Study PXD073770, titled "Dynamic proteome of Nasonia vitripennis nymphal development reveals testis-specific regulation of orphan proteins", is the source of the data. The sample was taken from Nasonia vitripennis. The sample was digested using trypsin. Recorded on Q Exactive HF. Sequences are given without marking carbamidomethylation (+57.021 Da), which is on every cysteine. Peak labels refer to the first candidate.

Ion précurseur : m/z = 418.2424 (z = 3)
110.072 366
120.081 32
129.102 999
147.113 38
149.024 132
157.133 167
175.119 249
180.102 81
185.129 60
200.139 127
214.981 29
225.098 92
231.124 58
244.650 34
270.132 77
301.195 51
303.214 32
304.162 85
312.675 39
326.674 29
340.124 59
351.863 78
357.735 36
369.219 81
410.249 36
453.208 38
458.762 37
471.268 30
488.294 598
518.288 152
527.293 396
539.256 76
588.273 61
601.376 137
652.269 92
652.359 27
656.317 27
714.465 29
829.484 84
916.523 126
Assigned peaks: 175.12 [y1 +R], 303.21 [y2 +K], 488.29 [y4 +AN], 244.65 [y4++], 601.38 [y5 +L], 301.20 [y5++], 714.47 [y6 +L], 357.74 [y6++], 829.48 [y7 +D], 916.52 [y8 +S], 458.76 [y8++], 527.29 [y9++ +H], 351.86 [y9+++], 200.14 [b2 +AK], 539.26 [b5 +HSD], 270.13 [b5++], 326.67 [b6++ +L], 471.27 [y4-NH3], 518.29 [y9-H2O++], 157.13 [int(LA-CO)], 185.13 [int(LA)], 225.10 [int(HS)], 340.12 [int(HSD)], 453.21 [int(HSDL)], 110.07 [H immonium]
Top candidate: AKHSDLLANKR, probability 0.99
PTMs: none; Elemental formula: C53H93N19O16; Monoisotopic mass: 1251.7048 Da; Explained intensity: 63%; Backbone bonds with an ion: 8 of 10; Source protein: Rieske domain-containing protein (A0A7M7H9V1); Position in protein: 108-118; Protein's organism: Nasonia vitripennis; Neutral mass: 1251.705 Da; Order taken from the database: A1-K2, A8-N9